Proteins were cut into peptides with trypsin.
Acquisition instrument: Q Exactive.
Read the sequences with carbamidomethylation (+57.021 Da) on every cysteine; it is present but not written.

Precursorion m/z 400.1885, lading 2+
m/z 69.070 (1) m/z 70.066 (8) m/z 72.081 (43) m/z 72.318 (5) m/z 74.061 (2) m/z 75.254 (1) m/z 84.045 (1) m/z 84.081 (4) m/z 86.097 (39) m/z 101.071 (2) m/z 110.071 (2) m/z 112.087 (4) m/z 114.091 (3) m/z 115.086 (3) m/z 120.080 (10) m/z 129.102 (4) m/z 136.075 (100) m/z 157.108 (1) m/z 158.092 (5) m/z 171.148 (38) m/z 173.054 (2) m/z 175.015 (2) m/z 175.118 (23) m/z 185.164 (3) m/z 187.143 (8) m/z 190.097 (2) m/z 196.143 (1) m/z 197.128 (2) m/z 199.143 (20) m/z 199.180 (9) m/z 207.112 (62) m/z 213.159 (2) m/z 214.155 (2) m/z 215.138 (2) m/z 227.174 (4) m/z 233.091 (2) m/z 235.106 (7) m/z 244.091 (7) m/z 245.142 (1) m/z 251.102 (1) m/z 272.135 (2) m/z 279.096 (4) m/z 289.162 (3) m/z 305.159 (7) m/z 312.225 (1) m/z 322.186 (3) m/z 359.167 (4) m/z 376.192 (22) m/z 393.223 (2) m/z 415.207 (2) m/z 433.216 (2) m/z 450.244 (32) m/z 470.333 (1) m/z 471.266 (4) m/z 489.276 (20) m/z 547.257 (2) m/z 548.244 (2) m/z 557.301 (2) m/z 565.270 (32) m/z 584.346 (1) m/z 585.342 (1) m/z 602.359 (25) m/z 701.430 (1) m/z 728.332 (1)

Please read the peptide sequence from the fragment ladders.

With a charge of 2+, the precursor at m/z 400.1885 amounts to 798.362 Da as a neutral molecule.

The y-ion series, read from the C-terminus, with a start of 19.018 (water plus a proton):
y1 175.118: +156.100 = R
y2 322.186: +147.068 = F
y3 393.223: +71.037 = A
y4 450.244: +57.021 = G
y5 565.270: +115.026 = D
y6 728.332: +163.062 = Y
Delta mass, final y ion to intact peptide (MH+): 71.04 = A

With a calculated mass of 798.366 Da, AYDGAFR is the matched peptide.

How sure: 99%
Peaks accounted for:
imm(R-17)	112.087
imm(F)	120.080
imm(Y)	136.075
y1-18	157.108
y1-17	158.092
internal-DG	173.054
y1	175.118
a2	207.112
b2	235.106
internal-DGA	244.091
internal-YD-28	251.102
internal-YD	279.096
y2-17	305.159
y2	322.186
y3-17	376.192
y3	393.223
y4-17	433.216
y4	450.244
y5-18	547.257
y5-17	548.244
y5	565.270
y6	728.332
Probably co-isolated: VVIISGGR, 2+, precursor 400.75. Ions: b2 199.143, y3 289.162, b3 312.225, y5 489.276, y6 602.359, y7 701.430